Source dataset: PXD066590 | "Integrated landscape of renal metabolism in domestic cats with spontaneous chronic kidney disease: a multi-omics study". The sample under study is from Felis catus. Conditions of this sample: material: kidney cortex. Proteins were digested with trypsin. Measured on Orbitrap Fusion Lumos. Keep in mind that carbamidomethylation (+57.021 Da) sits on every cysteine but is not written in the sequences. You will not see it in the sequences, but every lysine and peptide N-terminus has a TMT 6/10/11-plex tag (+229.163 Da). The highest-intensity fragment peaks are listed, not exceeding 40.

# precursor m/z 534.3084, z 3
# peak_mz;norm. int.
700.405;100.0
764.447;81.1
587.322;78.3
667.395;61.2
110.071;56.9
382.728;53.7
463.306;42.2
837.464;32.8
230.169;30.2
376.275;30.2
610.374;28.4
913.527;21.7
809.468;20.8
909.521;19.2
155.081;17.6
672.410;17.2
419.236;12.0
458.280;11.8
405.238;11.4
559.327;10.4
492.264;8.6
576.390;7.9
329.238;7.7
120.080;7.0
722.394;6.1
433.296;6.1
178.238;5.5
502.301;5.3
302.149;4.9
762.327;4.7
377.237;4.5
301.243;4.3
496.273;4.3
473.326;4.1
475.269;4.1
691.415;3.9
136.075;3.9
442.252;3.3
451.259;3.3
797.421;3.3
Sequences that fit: {"VEELHPGFSK": "very high"}
Mods: only the fixed ones
Theoretical neutral mass: 1599.9026 Da
Intensity explained: 86%
Bonds covered: 9 of 9
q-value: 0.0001
Protein: Regulator of microtubule dynamics protein 2 (RMDN2, A0ABI7XH62)
Residues: 524-533
Measured neutral mass: 1599.903 Da
Residues the ladder does not order: none
Matched peaks: immonium H (110.071) | immonium F (120.080) | internal-PG (155.081) | tag ion (230.169) | a1 (301.243) | internal-PGF (302.149) | b1 (329.238) | y1 (376.275) | y5++ (382.728) | b5++ (419.236) | y6-H2O++ (442.252) | y6++ (451.259) | b2 (458.280) | y2 (463.306) | b7++ (496.273) | a3 (559.327) | b3 (587.322) | y3 (610.374) | y4 (667.395) | a4 (672.410) | b4 (700.405) | y5 (764.447) | a5 (809.468) | b5 (837.464)